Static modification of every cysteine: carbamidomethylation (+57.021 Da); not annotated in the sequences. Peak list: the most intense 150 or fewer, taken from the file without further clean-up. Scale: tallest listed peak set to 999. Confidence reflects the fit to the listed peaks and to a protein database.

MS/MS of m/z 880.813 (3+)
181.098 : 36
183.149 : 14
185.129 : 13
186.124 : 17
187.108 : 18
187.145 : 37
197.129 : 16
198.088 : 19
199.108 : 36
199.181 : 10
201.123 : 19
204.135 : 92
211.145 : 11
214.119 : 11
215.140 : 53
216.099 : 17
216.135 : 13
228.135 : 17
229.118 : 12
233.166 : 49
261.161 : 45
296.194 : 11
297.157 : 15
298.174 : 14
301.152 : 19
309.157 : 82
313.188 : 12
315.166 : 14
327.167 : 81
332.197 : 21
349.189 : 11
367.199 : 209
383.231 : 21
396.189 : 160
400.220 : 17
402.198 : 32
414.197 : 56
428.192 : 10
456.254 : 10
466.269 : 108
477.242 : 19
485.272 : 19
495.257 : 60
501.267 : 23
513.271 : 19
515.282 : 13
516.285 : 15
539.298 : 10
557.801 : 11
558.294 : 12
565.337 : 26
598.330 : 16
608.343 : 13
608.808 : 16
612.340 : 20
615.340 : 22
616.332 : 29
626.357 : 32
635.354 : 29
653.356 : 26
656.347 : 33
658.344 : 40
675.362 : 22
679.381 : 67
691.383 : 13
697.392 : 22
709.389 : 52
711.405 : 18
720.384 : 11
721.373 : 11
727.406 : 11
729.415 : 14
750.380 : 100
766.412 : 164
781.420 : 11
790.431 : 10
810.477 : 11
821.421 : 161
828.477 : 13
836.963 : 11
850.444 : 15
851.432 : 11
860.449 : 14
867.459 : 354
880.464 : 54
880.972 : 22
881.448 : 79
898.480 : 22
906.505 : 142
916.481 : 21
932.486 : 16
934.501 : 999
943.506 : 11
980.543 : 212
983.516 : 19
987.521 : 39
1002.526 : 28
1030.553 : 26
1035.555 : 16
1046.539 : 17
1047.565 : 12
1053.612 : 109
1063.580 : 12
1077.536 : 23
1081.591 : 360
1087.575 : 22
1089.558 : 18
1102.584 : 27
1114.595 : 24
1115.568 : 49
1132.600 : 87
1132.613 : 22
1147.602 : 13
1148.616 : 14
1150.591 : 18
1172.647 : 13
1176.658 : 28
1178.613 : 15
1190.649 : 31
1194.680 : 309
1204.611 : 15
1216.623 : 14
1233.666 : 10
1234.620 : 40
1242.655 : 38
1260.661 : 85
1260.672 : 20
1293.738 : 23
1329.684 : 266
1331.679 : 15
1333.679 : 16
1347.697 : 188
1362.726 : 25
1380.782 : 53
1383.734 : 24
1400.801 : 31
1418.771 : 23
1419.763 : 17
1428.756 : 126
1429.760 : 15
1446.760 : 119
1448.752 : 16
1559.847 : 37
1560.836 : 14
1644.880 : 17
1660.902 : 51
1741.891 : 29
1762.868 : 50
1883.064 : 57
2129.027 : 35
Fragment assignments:
PT-H2O internal: 181.098
IP-CO internal: 183.149
AI internal: 185.129
y2-H2O: 186.124
y2-NH3: 187.108
a2: 187.145
b2-H2O: 197.129
QS-H2O internal: 198.088
PT internal: 199.108
y2: 204.135
IP internal: 211.145
NV internal: 214.119
b2: 215.140
QS internal: 216.099
QSV-H2O internal: 297.157
b3-H2O: 298.174
SNV internal: 301.152
PTQ-H2O internal: 309.157
NVV internal: 313.188
QSV internal: 315.166
PTQ internal: 327.167
y3-H2O: 349.189
y3: 367.199
AIPT internal: 383.231
SNVV internal: 400.220
TSNV internal: 402.198
PTQS internal: 414.197
y4: 466.269
PTQSV internal: 513.271
b9++: 516.285
b10-H2O++: 557.801
b10-NH3++: 558.294
y5: 565.337
PTQSVL internal: 626.357
b5: 635.354
y6: 679.381
b6: 750.380
y7: 766.412
b7: 821.421
y8: 867.459
a8: 906.505
b8-H2O: 916.481
b8: 934.501
y9: 980.543
y10-H2O: 1063.580
y10: 1081.591
b10-H2O: 1114.595
b10-NH3: 1115.568
b10: 1132.600
y11-H2O: 1176.658
y11: 1194.680
b11-H2O: 1242.655
b11: 1260.661
y12: 1293.738
b12-H2O: 1329.684
b12: 1347.697
y13: 1380.782
a13: 1418.771
a13 isotope: 1419.763
b13-H2O: 1428.756
b13-H2O isotope: 1429.760
b13: 1446.760
b14: 1559.847
b15: 1660.902
Assignment: LTTYRN[Deamidated]AIPTQSVLTITSNVVYGK (confidence 0.99)
Modified residues: deamidation on N6 | Formula: C118H194N30O38 | Theoretical neutral mass: 2639.4170 Da | Share of listed intensity explained: 72% | Measured neutral mass: 2639.417 Da

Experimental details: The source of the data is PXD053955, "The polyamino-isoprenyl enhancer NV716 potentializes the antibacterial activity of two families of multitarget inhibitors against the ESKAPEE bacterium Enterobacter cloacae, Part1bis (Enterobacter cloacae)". Biological source: Enterobacter cloacae. Recorded for this sample: strain: ATCC 23355; material: cell lysate; extract: streptavidin enrichment of click-labelled proteins. Proteins were subjected to digestion with trypsin. Source instrument: Q Exactive Plus. Fragments with a clear isotope pattern were recalculated as singly charged ions.